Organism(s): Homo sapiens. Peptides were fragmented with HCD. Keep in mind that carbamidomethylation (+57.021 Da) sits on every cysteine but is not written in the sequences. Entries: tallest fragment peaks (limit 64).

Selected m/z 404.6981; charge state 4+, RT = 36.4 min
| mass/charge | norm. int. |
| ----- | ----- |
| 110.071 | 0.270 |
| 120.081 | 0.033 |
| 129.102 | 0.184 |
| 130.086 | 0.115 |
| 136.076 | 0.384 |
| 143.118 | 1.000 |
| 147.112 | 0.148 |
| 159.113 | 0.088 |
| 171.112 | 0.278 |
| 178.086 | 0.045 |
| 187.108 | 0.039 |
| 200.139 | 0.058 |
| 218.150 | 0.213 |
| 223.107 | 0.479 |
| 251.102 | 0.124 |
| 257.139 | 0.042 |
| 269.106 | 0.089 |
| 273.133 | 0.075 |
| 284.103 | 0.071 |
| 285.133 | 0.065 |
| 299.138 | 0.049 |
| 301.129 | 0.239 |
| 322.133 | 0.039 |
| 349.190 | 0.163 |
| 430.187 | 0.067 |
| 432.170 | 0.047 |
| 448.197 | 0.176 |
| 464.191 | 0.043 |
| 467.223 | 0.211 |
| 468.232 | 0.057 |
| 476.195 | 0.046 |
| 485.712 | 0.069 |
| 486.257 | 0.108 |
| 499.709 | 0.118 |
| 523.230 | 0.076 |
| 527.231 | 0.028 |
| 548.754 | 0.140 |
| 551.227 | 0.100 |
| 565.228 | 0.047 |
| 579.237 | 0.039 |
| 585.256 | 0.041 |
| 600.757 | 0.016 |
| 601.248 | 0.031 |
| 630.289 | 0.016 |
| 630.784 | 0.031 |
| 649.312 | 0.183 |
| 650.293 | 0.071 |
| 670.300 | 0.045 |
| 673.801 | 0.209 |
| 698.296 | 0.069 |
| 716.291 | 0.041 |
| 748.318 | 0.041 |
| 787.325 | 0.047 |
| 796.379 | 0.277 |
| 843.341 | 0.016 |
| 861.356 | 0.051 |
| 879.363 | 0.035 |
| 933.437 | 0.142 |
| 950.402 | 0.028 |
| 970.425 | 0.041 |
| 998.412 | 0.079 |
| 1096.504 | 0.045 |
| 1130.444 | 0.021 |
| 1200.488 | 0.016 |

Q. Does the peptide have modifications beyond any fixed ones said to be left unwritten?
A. No, nothing to report.

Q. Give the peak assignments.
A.
ion	m/z
y1 +K	147.112
y2 +A	218.150
y3 +M	349.190
y5 +YH	649.312
y6 +F	796.379
y7 +H	933.437
y7²⁺	467.223
y8 +Y	1096.504
y8²⁺	548.754
y9²⁺ +Y	630.289
y10²⁺ +S	673.801
b2 +VA	171.112
y1-H2O	129.102
y1-NH3	130.086
y2-H2O	200.139
a2	143.118
internal VS-CO	159.113
internal VS	187.108
internal SY-CO	223.107
internal SY	251.102
internal HF-CO	257.139
internal HM	269.106
internal YH-CO	273.133
internal HF	285.133
internal YH	301.129
internal YHM	432.170
internal YHF	448.197
internal YYH	464.191
internal SYYH	551.227
internal FYHM	579.237
internal HFYH	585.256
immonium H	110.071
immonium F	120.081
immonium Y	136.076

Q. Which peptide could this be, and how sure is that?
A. {"VAVSYYHFYHMAK": "99%"}

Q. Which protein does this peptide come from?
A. Sulfotransferase 1A1 (SULT1A1, P50225), residues 135 to 147; number of other genes with the same peptide: 1.

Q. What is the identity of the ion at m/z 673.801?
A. The signal at m/z 673.801 is annotated y10²⁺: the last 10 residues (SYYHFYHMAK), charge 2+.

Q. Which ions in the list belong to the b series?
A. b2.